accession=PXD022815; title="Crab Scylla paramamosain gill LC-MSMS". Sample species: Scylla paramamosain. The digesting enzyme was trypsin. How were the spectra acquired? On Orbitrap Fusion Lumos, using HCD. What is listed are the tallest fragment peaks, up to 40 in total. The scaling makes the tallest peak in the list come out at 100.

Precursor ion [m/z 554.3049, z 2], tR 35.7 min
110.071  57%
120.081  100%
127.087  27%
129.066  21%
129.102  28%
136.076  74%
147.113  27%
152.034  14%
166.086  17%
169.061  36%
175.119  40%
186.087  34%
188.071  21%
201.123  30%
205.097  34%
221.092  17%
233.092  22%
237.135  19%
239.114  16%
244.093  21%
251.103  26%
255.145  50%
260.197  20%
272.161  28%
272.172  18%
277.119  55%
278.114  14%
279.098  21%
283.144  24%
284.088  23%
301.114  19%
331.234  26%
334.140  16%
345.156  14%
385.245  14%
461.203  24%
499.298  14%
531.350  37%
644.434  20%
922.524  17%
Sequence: GQDYISIAIK (99%)
Chemical formula: C50H82N12O16
Precursor error: -1.7 ppm
Backbone bonds with an ion: 7 of 9
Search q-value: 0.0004
Organism: Scylla paramamosain
Order taken from the database: G1-Q2, S6-I7
Fragment annotation:
y1	147.113
y2	260.197
y3	331.234
y5	531.350
y6	644.434
y8	922.524
b2	186.087
b3	301.114
y1-H2O	129.102
b2-NH3	169.061
b3-NH3	284.088
int. SIA	272.161
int. ISIA	385.245
immonium Y	136.076